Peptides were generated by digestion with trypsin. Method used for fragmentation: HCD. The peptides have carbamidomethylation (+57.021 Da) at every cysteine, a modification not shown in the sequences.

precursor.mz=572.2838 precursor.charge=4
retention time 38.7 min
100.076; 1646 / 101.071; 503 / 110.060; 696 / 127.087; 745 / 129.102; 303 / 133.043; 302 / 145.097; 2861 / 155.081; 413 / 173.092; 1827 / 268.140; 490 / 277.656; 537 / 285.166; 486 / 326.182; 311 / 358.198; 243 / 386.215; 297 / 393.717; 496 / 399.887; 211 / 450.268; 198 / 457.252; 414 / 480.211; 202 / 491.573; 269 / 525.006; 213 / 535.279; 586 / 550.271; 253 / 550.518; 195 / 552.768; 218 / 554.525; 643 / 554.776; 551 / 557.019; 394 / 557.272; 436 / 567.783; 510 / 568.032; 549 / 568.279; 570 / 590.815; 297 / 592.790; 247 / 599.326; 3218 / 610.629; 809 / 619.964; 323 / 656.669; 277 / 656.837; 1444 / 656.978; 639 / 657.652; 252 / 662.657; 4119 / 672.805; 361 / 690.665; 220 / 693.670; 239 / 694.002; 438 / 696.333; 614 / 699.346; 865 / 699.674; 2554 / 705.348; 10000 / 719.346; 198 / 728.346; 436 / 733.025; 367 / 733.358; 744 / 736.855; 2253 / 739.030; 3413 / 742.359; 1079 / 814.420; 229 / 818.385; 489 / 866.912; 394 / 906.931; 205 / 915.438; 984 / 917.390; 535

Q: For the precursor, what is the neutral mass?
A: Neutral mass = 4 × (m/z − 1.00728) = 2285.106 Da.

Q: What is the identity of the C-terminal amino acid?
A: Lysine [K].

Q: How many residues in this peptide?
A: Peptide length = 19 residues.

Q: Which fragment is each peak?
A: imm. Q (101.071) | y1-18 (129.102) | imm. C(cam) (133.043) | a2 (145.097) | b2-18 (155.081) | b2 (173.092) | b5^2 (277.656) | int. QR (285.166) | b6^2 (326.182) | int. TQR (386.215) | y10^3 (399.887) | b4 (457.252) | y12^3 (491.573) | y18^4 (554.525) | y18^4 iso1 (554.776) | precursor-18^4 (567.783) | precursor-17^4 (568.032) | precursor-17^4 iso1 (568.279) | y10-17^2 (590.815) | y10^2 (599.326) | y15^3 (610.629) | y11^2 (656.837) | y16^3 (662.657) | y17^3 (705.348) | y12-17^2 (728.346) | y12^2 (736.855) | y18^3 (739.030) | b7 (814.420) | y13^2 (818.385) | y14^2 (866.912) | y15-17^2 (906.931) | y15^2 (915.438)

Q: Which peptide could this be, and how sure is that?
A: ATQRPPYCDGTHRSERVQK (very high)